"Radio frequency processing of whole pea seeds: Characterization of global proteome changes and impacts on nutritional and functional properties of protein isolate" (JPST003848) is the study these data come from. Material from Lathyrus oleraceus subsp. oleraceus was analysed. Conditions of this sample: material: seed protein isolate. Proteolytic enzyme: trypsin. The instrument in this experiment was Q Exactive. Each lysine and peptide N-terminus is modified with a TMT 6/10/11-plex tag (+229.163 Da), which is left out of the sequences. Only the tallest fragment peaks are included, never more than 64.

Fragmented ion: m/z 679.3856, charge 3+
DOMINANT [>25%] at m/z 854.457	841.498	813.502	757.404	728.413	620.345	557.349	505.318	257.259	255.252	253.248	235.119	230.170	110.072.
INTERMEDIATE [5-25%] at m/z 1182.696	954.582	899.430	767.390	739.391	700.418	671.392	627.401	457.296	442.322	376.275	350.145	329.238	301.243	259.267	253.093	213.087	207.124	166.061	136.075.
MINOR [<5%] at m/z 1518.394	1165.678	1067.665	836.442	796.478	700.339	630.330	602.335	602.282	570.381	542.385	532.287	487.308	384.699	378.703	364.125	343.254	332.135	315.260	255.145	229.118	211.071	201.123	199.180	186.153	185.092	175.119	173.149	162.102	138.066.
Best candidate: VLDNGLLIDPHDEK (99%)
Mods: only the fixed ones | Formula: C85[13C]8H152N20[15N]2O28 | Cleavages seen: 13 of 13 | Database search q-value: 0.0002 | Protein: Sucrose-phosphate synthase (KIW84_041248, A0A9D4X7K4) | Position in protein: 615-628 | Species: Pisum sativum | Residues whose order the peaks leave open: none
Fragment matches: 376.28 = y1; 505.32 = y2; 620.35 = y3; 757.40 = y4; 854.46 = y5; 329.24 = b1; 442.32 = b2; 557.35 = b3; 671.39 = b4; 728.41 = b5; 841.50 = b6; 954.58 = b7; 1067.67 = b8; 1182.70 = b9; 487.31 = y2-H2O; 602.34 = y3-H2O; 739.39 = y4-H2O; 836.44 = y5-H2O; 301.24 = a1; 700.42 = a5; 813.50 = a6; 185.09 = internal DP-CO; 201.12 = internal LD-CO; 207.12 = internal PH-CO; 213.09 = internal DP; 229.12 = internal LD; 235.12 = internal PH; 253.09 = internal HD; 350.15 = internal DPH; 110.07 = imm(H); 230.17 = tag ion